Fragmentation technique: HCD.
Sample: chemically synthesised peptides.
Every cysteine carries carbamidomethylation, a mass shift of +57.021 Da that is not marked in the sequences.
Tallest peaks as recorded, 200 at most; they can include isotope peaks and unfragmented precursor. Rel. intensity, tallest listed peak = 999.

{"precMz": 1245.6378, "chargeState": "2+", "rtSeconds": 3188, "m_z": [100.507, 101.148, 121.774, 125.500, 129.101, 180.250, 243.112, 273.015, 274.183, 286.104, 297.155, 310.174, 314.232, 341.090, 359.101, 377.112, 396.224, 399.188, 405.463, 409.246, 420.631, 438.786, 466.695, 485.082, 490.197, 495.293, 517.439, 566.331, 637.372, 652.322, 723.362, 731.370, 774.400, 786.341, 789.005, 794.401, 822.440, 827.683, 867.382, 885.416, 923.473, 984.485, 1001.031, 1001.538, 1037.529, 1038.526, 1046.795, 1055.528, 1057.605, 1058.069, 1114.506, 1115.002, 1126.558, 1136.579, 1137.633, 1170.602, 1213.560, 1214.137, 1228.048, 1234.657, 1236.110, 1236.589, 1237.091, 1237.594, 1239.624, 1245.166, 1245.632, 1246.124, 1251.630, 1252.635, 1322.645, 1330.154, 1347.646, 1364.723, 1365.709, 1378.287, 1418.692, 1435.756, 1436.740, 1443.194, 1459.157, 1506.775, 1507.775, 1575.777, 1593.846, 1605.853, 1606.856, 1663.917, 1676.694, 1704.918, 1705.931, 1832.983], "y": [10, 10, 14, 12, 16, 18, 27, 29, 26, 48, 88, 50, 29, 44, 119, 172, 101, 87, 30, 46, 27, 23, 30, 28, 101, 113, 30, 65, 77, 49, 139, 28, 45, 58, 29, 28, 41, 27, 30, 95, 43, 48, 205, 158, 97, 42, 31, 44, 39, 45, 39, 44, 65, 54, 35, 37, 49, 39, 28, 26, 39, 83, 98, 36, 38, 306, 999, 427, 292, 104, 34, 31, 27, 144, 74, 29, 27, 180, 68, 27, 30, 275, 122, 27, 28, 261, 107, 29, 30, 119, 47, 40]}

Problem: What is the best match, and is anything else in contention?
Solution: ESCIPAQVVAAIDVNTVANEVYK
Reliability: very likely

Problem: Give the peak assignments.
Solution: 310.174 -> y(2), 409.246 -> y(3), 652.322 -> y(5), 723.362 -> y(6), 822.440 -> y(7), 923.473 -> y(8), 1037.529 -> y(9), 1136.579 -> y(10), 1251.630 -> y(11), 1364.723 -> y(12), 1435.756 -> y(13), 1506.775 -> y(14), 1605.853 -> y(15), 1704.918 -> y(16), 1832.983 -> y(17), 1001.031 -> y(19)++, 377.112 -> b(3), 490.197 -> b(4), 786.341 -> b(7), 885.416 -> b(8), 984.485 -> b(9), 1055.528 -> b(10), 1126.558 -> b(11), 1239.624 -> b(12), 129.101 -> y(1)-H2O, 1418.692 -> y(13)-NH3, 359.101 -> b(3)-H2O, 1245.632 -> parent++, 297.155 -> int(PAQ), 396.224 -> int(PAQV), 495.293 -> int(PAQVV), 566.331 -> int(PAQVVA), 1001.538 -> y(19)++ isotope, 1038.526 -> y(9) isotope, 1246.124 -> parent++ isotope, 1252.635 -> y(11) isotope, 1507.775 -> y(14) isotope, 1606.856 -> y(15) isotope, 1705.931 -> y(16) isotope

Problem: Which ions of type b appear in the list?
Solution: b3, b4, b7, b8, b9, b10, b11 and b12.

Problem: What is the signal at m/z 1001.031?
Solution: Identity of m/z 1001.031: y(19)++ - the last 19 residues (PAQVVAAIDVNTVANEVYK), charge 2+.

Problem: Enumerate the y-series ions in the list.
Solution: y2, y3, y5, y6, y7, y8, y9, y10, y11, y12, y13, y14, y15, y16, y17 and y19.

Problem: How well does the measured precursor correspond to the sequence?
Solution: Error +5.6 ppm vs. calculated m/z 1245.6309.